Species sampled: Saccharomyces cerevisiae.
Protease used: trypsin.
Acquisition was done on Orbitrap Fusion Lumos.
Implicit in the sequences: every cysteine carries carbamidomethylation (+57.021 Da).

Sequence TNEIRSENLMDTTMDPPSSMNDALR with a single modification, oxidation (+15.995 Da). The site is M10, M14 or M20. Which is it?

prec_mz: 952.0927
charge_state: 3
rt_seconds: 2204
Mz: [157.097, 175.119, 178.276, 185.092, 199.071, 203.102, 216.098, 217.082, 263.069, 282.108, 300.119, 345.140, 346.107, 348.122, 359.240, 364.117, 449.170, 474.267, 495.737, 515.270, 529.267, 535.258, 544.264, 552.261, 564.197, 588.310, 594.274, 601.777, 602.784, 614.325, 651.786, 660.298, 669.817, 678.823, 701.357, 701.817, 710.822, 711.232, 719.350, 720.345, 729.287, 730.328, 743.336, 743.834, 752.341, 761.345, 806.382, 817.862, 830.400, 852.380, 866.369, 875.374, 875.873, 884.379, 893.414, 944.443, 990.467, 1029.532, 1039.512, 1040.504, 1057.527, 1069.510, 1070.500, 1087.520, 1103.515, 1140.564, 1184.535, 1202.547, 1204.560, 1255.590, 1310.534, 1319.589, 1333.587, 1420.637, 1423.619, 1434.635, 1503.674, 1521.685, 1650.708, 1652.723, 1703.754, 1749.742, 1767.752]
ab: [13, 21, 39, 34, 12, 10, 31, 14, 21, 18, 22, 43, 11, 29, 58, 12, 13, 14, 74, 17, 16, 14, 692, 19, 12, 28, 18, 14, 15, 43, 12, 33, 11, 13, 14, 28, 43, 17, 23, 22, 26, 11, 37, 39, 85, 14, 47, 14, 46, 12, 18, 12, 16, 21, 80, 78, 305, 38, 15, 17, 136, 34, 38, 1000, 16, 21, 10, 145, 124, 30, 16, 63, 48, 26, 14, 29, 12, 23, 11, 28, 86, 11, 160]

The assignment to M10 agrees with b10 at 1204.560, b11 at 1319.589 and y12 at 1333.587, while the assignment to M14 does not. Localization to M10 is in line with y10++ at 544.264, y9 at 990.467 and y10 at 1087.520; localization to M20 is not. The answer is M10, corresponding to TNEIRSENLM[Oxidation]DTTMDPPSSMNDALR.

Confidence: high
What each peak is:
175.119 y1
359.240 y3
474.267 y4
588.310 y5
719.350 y6
806.382 y7
893.414 y8
990.467 y9
495.737 y9++
1087.520 y10
544.264 y10++
1202.547 y11
601.777 y11++
1333.587 y12
1434.635 y13
1650.708 y15
216.098 b2
345.140 b3
614.325 b5
701.357 b6
830.400 b7
944.443 b8
1057.527 b9
529.267 b9++
1204.560 b10
602.784 b10++
1319.589 b11
660.298 b11++
1420.637 b12
710.822 b12++
1521.685 b13
761.345 b13++
1652.723 b14
1767.752 b15
884.379 b15++
1069.510 y10-H2O
1070.500 y10-NH3
535.258 y10-H2O++
1184.535 y11-H2O
199.071 b2-NH3
1039.512 b9-H2O
1040.504 b9-NH3
1140.564 b10-CH4SO
594.274 b10-NH3++
1255.590 b11-CH4SO
651.786 b11-NH3++
701.817 b12-H2O++
1503.674 b13-H2O
752.341 b13-H2O++
817.862 b14-H2O++
1703.754 b15-CH4SO
1749.742 b15-H2O
875.374 b15-H2O++
875.873 b15-NH3++
1029.532 a9
157.097 internal-PS-CO
185.092 internal-PS
203.102 internal-TT
217.082 internal-SE
263.069 internal-M[Oxidation]D
346.107 internal-M[Oxidation]DT-H2O
348.122 internal-TMD
364.117 internal-M[Oxidation]DT
449.170 internal-DTTM